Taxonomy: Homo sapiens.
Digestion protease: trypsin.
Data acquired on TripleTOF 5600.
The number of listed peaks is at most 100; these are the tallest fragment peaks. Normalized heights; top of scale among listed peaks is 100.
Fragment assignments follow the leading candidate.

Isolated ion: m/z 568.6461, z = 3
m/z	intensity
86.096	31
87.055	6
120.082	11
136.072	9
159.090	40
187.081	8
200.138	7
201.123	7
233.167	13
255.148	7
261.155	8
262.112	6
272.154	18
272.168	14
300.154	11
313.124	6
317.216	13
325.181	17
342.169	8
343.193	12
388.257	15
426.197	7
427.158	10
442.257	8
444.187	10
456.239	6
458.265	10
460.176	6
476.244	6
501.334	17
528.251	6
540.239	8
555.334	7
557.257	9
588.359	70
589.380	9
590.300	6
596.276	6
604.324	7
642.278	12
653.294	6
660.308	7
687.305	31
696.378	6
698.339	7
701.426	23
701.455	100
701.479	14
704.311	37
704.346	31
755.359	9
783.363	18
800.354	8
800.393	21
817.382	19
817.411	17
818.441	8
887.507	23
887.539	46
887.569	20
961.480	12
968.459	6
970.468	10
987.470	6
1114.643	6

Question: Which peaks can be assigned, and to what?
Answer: y3 (317.216); y4 (388.257); y5 (501.334); y6 (588.359); y7 (701.455); y8 (887.539); y10 (1114.643); b2 (261.155); b4 (476.244); b5 (590.300); b6 (704.346); b7 (817.411); b6-17 (687.305); b7-17 (800.393); a2 (233.167); internal-IS (201.123); internal-SLAA (343.193); internal-NNLW (528.251); imm L/I (86.096); imm N (87.055); imm F (120.082); imm W (159.090)

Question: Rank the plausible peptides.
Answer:
- IFNTNNLWISLAAVK - 99%

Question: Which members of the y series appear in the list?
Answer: y3, y4, y5, y6, y7, y8 and y10.

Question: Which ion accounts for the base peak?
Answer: That peak, m/z 701.455, is y7: the last 7 residues (ISLAAVK), charge 1+.

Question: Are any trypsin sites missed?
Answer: There are none.

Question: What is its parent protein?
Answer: UTP--glucose-1-phosphate uridylyltransferase (UGP2, Q16851), residues 326 to 340.